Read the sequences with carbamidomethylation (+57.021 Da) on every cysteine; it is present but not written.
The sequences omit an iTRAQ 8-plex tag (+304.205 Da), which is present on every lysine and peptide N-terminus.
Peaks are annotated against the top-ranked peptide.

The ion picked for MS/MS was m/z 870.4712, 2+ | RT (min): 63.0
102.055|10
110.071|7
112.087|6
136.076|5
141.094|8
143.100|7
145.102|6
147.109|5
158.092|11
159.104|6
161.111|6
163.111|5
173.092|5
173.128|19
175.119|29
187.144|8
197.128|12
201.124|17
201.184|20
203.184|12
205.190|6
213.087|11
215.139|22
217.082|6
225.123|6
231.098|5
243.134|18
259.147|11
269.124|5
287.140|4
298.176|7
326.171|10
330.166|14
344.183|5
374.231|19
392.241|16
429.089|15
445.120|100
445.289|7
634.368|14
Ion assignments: 175.12 [y1], 392.24 [b1], 634.37 [b3], 158.09 [y1-NH3], 102.06 [imm. E], 112.09 [imm. R-NH3], 287.14 [y2-NH3]
Putative IDs:
  SLEIETLTASSER [good, 90%]
Elemental formula: C66[13C]7H126N19[15N]O28 | Cleavages seen: 3 of 12 | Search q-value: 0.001 | Observed mass: 1738.928 Da

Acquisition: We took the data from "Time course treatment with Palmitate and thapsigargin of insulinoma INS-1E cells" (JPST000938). Biological source: Rattus rattus. Digestion: trypsin. The fragmentation method was HCD, and the measurements were made on LTQ Orbitrap Velos.